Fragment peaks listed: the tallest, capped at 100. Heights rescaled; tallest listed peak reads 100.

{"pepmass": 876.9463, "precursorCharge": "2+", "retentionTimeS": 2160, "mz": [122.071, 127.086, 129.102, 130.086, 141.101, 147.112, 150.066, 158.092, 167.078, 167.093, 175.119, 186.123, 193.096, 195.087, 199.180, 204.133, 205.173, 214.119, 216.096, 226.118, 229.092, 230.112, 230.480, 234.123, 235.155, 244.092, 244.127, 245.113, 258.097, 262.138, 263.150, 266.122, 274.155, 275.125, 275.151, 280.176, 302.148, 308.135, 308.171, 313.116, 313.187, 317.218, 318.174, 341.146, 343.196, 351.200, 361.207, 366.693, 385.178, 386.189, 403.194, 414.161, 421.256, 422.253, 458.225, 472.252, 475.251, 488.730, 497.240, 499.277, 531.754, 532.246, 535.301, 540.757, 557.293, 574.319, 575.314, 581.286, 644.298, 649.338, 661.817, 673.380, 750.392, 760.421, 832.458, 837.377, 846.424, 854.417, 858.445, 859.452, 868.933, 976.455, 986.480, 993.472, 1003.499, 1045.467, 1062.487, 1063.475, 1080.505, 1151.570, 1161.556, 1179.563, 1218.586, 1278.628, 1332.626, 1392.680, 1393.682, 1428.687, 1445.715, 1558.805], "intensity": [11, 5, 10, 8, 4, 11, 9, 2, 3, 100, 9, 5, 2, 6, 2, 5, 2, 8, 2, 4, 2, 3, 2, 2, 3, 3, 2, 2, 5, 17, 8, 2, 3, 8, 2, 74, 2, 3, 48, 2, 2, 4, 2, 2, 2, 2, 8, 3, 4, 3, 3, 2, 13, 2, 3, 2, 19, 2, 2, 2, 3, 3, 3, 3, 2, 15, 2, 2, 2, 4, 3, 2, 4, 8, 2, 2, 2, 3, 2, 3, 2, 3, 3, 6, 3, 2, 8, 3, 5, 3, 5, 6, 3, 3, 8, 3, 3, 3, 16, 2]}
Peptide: H[Carbamidomethyl]IINNTQDSVVNVDK - 60% / [Carbamidomethyl]-HIINNTQDSVVNVDK - 30%
Source protein: dTDP-glucose 4,6-dehydratase 1 (rfbB, P37759)
Residues: 19-33
Observed mass: 1751.878 Da
Fragment assignments (best match): y1 +K (147.112); y2 +D (262.138); y3 +V (361.207); y4 +N (475.251); y5 +V (574.319); y6 +V (673.380); y7 +S (760.421); y9 +QD (1003.499); y11 +NT (1218.586); y12 +N (1332.626); y13 +I (1445.715); y14 +I (1558.805); b2 +H[Carbamidomethyl]I (308.171); b3 +I (421.256); b4 +N (535.301); b5 +N (649.338); b6 +T (750.392); b8 +QD (993.472); b8²⁺ (497.240); b9 +S (1080.505); b9²⁺ (540.757); b10 +V (1179.563); b11 +V (1278.628); b12 +N (1392.680); y1-H2O (129.102); y1-NH3 (130.086); y2-H2O (244.127); y2-NH3 (245.113); y3-H2O (343.196); y4-NH3 (458.225); y5-NH3 (557.293); y9-NH3 (986.480); y13-NH3 (1428.687); b8-NH3 (976.455); b8-NH3²⁺ (488.730); b9-H2O (1062.487); b9-NH3 (1063.475); b9-H2O²⁺ (531.754); b9-NH3²⁺ (532.246); b10-H2O (1161.556); b10-H2O²⁺ (581.286); a1 (167.093); a2 (280.176); a10 (1151.570); internal-VN-CO (186.123); internal-VN (214.119); internal-NT (216.096); internal-NN (229.092); internal-TQ (230.112); internal-QD (244.092); internal-VVN (313.187); b12 iso1 (1393.682)

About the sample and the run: Sample from Escherichia coli. The sample was digested using trypsin. The spectra come from Q Exactive, and fragmentation was by HCD.